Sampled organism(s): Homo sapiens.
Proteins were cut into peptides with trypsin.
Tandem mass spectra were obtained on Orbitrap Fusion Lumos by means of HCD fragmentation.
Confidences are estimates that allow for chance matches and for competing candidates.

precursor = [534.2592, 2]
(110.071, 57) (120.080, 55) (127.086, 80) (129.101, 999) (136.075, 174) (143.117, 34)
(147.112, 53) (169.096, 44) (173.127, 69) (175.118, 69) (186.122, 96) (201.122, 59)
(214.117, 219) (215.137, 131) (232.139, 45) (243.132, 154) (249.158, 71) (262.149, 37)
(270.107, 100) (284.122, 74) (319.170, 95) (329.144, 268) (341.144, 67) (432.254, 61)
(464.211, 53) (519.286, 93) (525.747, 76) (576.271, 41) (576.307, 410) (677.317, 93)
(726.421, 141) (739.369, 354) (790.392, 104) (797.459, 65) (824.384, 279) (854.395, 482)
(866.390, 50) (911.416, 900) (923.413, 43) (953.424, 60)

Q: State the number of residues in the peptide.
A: It contains 10 residues.

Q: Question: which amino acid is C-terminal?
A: R, arginine.

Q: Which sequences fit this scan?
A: (cam)-VGDYGSLSGR 0.85

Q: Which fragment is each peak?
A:
129.101	a1
911.416	y9
854.395	y8
576.307	y6
739.369	y7
329.144	b3
214.117	b2
136.075	imm. Y
186.122	a2
319.170	y3
519.286	y5
525.747	precursor-NH3^2
175.118	y1
173.127	int(SL-CO)
432.254	y4
201.122	int(SL)
232.139	y2